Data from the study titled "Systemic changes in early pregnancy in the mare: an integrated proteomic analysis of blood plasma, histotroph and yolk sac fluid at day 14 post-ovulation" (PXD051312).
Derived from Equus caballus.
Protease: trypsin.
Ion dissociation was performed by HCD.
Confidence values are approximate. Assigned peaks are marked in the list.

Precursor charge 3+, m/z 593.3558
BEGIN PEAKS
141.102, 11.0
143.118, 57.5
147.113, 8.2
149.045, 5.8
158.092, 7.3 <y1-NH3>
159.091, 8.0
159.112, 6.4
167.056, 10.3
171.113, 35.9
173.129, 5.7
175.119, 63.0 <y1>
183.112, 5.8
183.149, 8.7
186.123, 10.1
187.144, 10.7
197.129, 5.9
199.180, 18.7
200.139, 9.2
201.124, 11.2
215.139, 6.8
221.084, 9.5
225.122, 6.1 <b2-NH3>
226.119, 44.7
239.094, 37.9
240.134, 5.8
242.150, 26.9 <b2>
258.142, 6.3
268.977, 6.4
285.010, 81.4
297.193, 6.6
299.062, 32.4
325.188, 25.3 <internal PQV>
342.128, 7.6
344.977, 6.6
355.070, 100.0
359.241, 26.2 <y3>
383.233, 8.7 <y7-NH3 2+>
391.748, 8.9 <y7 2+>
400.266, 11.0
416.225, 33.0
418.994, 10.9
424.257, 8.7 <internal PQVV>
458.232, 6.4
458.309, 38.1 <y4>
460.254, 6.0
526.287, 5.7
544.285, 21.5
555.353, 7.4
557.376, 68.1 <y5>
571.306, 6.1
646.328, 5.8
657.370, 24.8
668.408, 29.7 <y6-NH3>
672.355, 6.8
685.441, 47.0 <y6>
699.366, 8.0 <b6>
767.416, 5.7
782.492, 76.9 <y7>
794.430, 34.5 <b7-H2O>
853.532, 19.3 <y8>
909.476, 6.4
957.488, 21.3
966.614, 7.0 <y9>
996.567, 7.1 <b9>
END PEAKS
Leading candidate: LQAEKELLAPQVVLAR
Certainty: 0.99
Lower-ranked matches: nothing close
Modified residues: none
Elemental formula: C80H140N22O23
Calculated monoisotopic mass: 1777.0462 Da
Source protein: Alpha-mannosidase (MAN2B1, A0A3Q2L4I6)
Protein positions: 856-871
Protein's organism: Equus caballus
Measured neutral mass: 1777.046 Da